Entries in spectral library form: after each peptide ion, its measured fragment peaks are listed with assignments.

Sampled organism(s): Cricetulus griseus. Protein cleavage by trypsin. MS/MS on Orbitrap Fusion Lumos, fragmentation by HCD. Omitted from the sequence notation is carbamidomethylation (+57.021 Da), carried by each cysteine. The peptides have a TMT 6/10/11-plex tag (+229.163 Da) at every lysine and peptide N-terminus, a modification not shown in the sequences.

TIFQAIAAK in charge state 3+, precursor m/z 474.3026
120.081: 31% = immonium F
157.133: 7% = AI-CO internal
173.149: 5%
176.160: 3%
178.262: 13%
185.128: 4% = AI internal
230.170: 53% = tag ion
276.134: 5% = FQ internal
296.189: 6%
303.223: 3% = a1
304.702: 2%
315.259: 27%
331.218: 19% = b1
342.271: 3%
343.255: 69%
360.219: 4%
376.276: 42% = y1
400.275: 3%
416.307: 10% = a2
426.291: 4% = b2-H2O
443.299: 3%
444.302: 83% = b2
446.300: 12%
447.312: 60% = y2
464.956: 9%
465.952: 6%
517.347: 3%
518.350: 100% = y3
563.376: 10% = a3
591.370: 75% = b3
608.397: 20%
631.434: 13% = y4
691.434: 17% = a4
702.471: 6% = y5
718.428: 3%
719.429: 82% = b4
745.444: 4%
762.470: 11% = a5
773.440: 3% = b5-NH3
790.466: 47% = b5
How sure: 99%

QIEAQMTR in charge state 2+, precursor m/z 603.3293
157.133: 14%
175.119: 32% = y1
178.261: 100%
184.097: 27%
185.128: 9%
218.150: 6%
229.167: 7%
230.170: 53% = tag ion
247.129: 31%
248.181: 25%
256.165: 7%
259.140: 11% = y2-NH3
289.162: 8%
315.259: 7%
318.165: 12%
330.234: 12% = a1
336.201: 8%
342.252: 7%
343.255: 12%
358.229: 30% = b1
390.181: 7% = y3-NH3
430.285: 6%
471.312: 14% = b2
538.307: 8%
558.325: 13%
559.329: 13%
600.355: 35% = b3
606.302: 20% = y5
671.392: 25% = b4
735.345: 12% = y6
771.456: 7% = a5
799.451: 42% = b5
848.429: 21% = y7
888.443: 27%
930.488: 7% = b6
976.489: 8%
1033.511: 9%
1047.524: 8%
1048.525: 56%
1050.535: 41%
How sure: 99%

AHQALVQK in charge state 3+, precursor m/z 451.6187
178.259: 4%
185.165: 3%
200.103: 2% = QA internal
205.639: 19%
219.637: 10% = b2++
228.150: 42%
230.170: 26% = tag ion
243.666: 3%
244.158: 4% = y2-NH3++
269.669: 21%
273.213: 4% = a1
283.165: 3%
283.666: 100% = b3++
296.674: 16%
301.208: 19% = b1
305.187: 6%
310.180: 2% = b4-H2O++
310.672: 7% = b4-NH3++
319.185: 45% = b4++
376.276: 30% = y1
410.271: 12% = a2
430.286: 2%
437.263: 3%
438.266: 74% = b2
455.293: 3%
473.328: 6%
486.324: 5% = y2-H2O
487.308: 16% = y2-NH3
504.335: 40% = y2
538.331: 3% = a3
566.325: 15% = b3
598.353: 2%
603.403: 27% = y3
609.367: 4% = a4
637.362: 17% = b4
716.487: 9% = y4
745.480: 2%
748.487: 3%
750.446: 4% = b5
787.524: 3% = y5
How sure: 99%

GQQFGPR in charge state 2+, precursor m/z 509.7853
120.081: 10% = immonium F
155.126: 15%
157.133: 14%
158.130: 10%
173.128: 9%
175.119: 13% = y1
178.259: 65%
178.266: 10%
186.153: 10%
188.159: 8%
230.170: 100% = tag ion
248.181: 32%
255.145: 26% = y2-NH3
287.192: 9% = b1
312.166: 17% = y3-NH3
329.193: 9% = y3
376.276: 20%
415.250: 21% = b2
515.314: 13% = a3
543.308: 46% = b3
573.150: 8%
597.902: 12%
662.381: 17% = a4
690.377: 20% = b4
710.486: 9%
712.490: 9%
712.823: 8%
713.160: 10%
745.498: 10%
746.162: 13%
746.497: 14%
747.397: 32% = b5
789.399: 15%
860.435: 25%
861.438: 34%
863.445: 30%
864.443: 56%
987.163: 9%
988.660: 9%
991.670: 10%
How sure: 99%